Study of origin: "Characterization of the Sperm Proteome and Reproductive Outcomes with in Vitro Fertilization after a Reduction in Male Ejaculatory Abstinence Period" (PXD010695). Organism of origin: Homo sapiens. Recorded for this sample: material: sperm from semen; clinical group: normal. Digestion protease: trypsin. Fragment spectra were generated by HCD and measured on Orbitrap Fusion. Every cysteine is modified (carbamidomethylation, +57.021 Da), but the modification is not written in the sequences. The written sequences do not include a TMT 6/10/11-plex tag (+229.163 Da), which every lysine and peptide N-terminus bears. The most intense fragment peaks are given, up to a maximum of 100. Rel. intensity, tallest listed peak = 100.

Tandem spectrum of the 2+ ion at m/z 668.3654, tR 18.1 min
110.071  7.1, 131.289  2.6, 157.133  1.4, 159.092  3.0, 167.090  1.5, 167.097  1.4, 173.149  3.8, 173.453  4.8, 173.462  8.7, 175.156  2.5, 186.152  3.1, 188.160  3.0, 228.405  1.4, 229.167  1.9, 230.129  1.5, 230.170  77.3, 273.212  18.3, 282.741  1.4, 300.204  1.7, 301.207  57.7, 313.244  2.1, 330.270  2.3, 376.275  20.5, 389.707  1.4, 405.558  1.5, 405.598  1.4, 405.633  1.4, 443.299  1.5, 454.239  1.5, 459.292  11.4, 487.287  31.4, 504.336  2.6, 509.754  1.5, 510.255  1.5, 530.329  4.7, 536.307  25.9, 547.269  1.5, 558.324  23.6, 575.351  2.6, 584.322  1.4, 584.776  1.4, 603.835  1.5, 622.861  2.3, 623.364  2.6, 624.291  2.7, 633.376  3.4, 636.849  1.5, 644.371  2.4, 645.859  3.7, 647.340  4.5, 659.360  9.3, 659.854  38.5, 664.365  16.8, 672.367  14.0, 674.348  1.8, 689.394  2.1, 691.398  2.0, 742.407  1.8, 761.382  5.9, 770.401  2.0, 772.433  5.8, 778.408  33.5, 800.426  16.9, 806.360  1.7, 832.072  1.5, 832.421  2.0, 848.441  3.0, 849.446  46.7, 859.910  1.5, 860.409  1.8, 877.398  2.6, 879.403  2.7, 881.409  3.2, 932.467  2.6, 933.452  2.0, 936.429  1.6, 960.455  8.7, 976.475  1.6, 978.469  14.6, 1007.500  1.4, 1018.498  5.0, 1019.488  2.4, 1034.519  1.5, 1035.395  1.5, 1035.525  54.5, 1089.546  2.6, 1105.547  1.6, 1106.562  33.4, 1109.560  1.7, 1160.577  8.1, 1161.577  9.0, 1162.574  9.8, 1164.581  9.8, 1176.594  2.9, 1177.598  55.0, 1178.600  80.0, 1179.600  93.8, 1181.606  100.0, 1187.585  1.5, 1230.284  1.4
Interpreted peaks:
376.275 → y1 +K
536.307 → y2 +C
664.365 → y3 +Q
778.408 → y4 +N
389.707 → y4 2+
849.446 → y5 +A
1035.525 → y6 +W
301.207 → b1 +A
487.287 → b2 +W
558.324 → b3 +A
672.367 → b4 +N
800.426 → b5 +Q
960.455 → b6 +C
647.340 → y3-NH3
761.382 → y4-NH3
832.421 → y5-NH3
1018.498 → y6-NH3
509.754 → y6-NH3 2+
273.212 → a1
459.292 → a2
530.329 → a3
644.371 → a4
772.433 → a5
932.467 → a6
659.360 → prec-H2O 2+
659.854 → prec-NH3 2+
159.092 → immonium W
230.170 → whole tag
510.255 → y6-NH3 2+ isotope
Putative peptide: AWANQCK (99%)
PTMs: only the fixed ones
Molecular formula: C53[13C]8H96N14[15N]2O15S
Precursor mass error: -0.6 ppm
Intensity explained: 50%
Backbone bonds with an ion: 6 of 6
Protein match: GLIPR1-like protein 1 (GLIPR1L1, Q6UWM5)
Organism: Homo sapiens
Observed mass: 1334.716 Da
Residues the ladder does not order: none